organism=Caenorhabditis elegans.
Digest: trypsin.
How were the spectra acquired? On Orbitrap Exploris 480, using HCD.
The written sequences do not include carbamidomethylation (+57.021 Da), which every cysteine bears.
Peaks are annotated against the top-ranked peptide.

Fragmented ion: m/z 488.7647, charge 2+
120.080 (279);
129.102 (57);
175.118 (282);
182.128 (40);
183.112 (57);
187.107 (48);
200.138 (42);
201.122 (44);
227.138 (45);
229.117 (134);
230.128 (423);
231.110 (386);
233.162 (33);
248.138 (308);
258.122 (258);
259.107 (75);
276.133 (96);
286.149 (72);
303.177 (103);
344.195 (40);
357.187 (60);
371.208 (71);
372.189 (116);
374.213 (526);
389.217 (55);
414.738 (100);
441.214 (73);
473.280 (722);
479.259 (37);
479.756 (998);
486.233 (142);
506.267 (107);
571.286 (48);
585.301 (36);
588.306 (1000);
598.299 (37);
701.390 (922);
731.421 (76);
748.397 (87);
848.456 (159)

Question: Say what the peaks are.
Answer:
175.118 y(1)
303.177 y(2)
374.213 y(3)
473.280 y(4)
588.306 y(5)
701.390 y(6)
848.456 y(7)
276.133 b(2)
389.217 b(3)
286.149 y(2)-17
357.187 y(3)-17
571.286 y(5)-17
258.122 b(2)-18
259.107 b(2)-17
371.208 b(3)-18
372.189 b(3)-17
486.233 b(4)-18
585.301 b(5)-18
248.138 a(2)
479.756 precursor-18(2+)
201.122 internal LD-28
229.117 internal LD
120.080 immonium F

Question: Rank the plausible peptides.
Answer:
#1 QFLDVAQR [99%]

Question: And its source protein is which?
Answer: Splicing factor U2AF 65 kDa subunit (uaf-1, P90978), residues 16 to 23.